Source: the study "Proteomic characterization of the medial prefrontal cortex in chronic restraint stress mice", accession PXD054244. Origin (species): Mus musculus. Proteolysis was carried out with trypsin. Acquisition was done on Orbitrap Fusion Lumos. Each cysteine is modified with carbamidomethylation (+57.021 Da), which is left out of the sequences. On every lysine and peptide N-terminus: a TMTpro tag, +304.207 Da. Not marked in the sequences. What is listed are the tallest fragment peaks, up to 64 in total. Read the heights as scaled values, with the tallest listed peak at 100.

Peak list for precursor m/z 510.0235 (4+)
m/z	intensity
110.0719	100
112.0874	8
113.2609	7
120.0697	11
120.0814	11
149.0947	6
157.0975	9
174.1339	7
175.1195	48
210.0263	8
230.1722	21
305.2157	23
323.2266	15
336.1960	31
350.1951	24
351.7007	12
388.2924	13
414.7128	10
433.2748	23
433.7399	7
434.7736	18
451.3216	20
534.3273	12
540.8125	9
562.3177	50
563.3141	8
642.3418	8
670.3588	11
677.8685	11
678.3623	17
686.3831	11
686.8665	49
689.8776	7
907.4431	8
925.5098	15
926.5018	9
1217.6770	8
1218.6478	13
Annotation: [(451.3216, "y1"), (434.7736, "y5 2+"), (540.8125, "y7 2+"), (433.2748, "b1"), (562.3177, "b2"), (350.1951, "b3 2+"), (414.7128, "b4 2+"), (534.3273, "a2"), (110.0719, "imm(H)"), (112.0874, "imm(R-NH3)"), (120.0814, "imm(F)"), (305.2157, "tag ion")]
Sequence: QEHEEPDGGFRK
ID confidence: firm, 99%
Close rivals: none in contention
Modifications: only the fixed ones
Molecular formula: C76[13C]14H139N21[15N]4O28
Calculated monoisotopic mass: 2036.0572 Da
Precursor error: +3.7 ppm
Explained intensity: 45%
Bonds covered: 7 of 11
Protein match: Protein phosphatase 1 regulatory subunit 12C (Ppp1r12c, Q3UMT1)
Position in protein: 674-685
Species: Mus musculus
Observed mass: 2036.065 Da